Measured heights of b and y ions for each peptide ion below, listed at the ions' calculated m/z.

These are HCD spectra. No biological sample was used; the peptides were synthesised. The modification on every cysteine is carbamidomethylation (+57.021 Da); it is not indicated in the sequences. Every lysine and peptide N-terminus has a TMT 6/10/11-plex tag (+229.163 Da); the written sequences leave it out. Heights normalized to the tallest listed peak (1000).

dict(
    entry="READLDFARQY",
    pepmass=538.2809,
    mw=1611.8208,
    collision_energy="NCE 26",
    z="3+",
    mz=np.array([182.08, 193.64, 233.62, 258.16, 293.68, 310.14, 342.68, 351.19, 407.73, 465.25, 466.24, 537.28, 574.30, 652.35, 684.35, 701.38, 799.37, 912.46, 929.49, 1098.52]),
    intensity=np.array([40, 10, 30, 40, 10, 20, 20, 1000, 50, 660, 40, 100, 100, 90, 510, 10, 130, 400, 10, 20]),
    label=["y1", "b1²⁺", "y3²⁺", "b2²⁺", "b3²⁺", "y2", "y5²⁺", "b4²⁺", "b5²⁺", "b6²⁺", "y3", "y4", "b8²⁺", "b9²⁺", "y5", "b4", "y6", "y7", "b6", "y9"]
)

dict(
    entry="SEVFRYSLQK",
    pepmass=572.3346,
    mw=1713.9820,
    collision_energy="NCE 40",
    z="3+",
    mz=np.array([317.20, 376.28, 424.75, 446.24, 504.33, 506.28, 512.31, 545.31, 549.79, 585.85, 606.33, 617.42, 635.38, 670.36, 692.38, 699.90, 704.45, 848.48, 867.51, 1098.58, 1211.66, 1339.72]),
    intensity=np.array([188, 783, 246, 797, 696, 29, 43, 1000, 87, 87, 58, 362, 203, 130, 362, 101, 507, 43, 420, 29, 29, 29]),
    label=["b1", "y1", "b5²⁺", "b2", "y2", "b6²⁺", "y6²⁺", "b3", "b7²⁺", "y7²⁺", "b8²⁺", "y3", "y8²⁺", "b9²⁺", "b4", "y9²⁺", "y4", "b5", "y5", "b7", "b8", "b9"]
)

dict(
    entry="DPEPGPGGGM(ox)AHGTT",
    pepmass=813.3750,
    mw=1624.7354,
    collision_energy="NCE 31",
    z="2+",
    mz=np.array([345.20, 415.19, 442.25, 451.20, 486.23, 528.23, 571.29, 633.27, 641.28, 668.35, 674.81, 690.29, 703.32, 725.37, 747.31, 753.85, 822.42, 879.44, 901.38, 936.46, 958.40, 993.48, 1055.46, 1140.52, 1211.56, 1281.55]),
    intensity=np.array([1000, 320, 20, 30, 70, 30, 630, 10, 30, 20, 370, 20, 250, 120, 20, 260, 10, 40, 30, 30, 10, 40, 110, 40, 100, 80]),
    label=["b1", "y4", "b2", "y10²⁺", "y5", "y12²⁺", "b3", "y6", "y14²⁺", "b4", "b12²⁺", "y7", "b13²⁺", "b5", "y8", "b14²⁺", "b6", "b7", "y10", "b8", "y11", "b9", "y12", "b10", "b11", "y14"]
)

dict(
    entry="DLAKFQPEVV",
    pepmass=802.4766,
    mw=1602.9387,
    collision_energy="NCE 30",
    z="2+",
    mz=np.array([217.15, 345.20, 346.20, 443.25, 458.28, 517.33, 529.32, 571.31, 581.36, 629.88, 630.38, 694.40, 743.94, 886.58, 1033.64, 1075.63, 1146.67, 1161.70, 1259.76, 1387.80]),
    intensity=np.array([30, 180, 20, 140, 60, 170, 60, 10, 1000, 60, 30, 960, 580, 40, 50, 20, 30, 120, 20, 10]),
    label=["y2", "b1", "y3", "y4", "b2", "b5²⁺", "b3", "y5", "b6²⁺", "b7²⁺", "y9²⁺", "b8²⁺", "b9²⁺", "b4", "b5", "y7", "y8", "b6", "y9", "b8"]
)

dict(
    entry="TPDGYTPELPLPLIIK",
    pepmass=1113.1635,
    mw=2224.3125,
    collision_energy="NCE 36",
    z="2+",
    mz=np.array([331.22, 376.28, 489.36, 543.30, 600.32, 602.44, 715.53, 731.98, 763.38, 812.58, 864.43, 925.66, 948.06, 1022.72, 1090.53, 1135.80, 1203.61, 1300.66, 1361.90, 1413.75, 1462.94]),
    intensity=np.array([800, 810, 570, 930, 140, 360, 40, 20, 330, 1000, 500, 40, 40, 520, 280, 90, 300, 30, 200, 90, 30]),
    label=["b1", "y1", "y2", "b3", "b4", "y3", "y4", "y11²⁺", "b5", "y5", "b6", "y6", "y15²⁺", "y7", "b8", "y8", "b9", "b10", "y10", "b11", "y11"]
)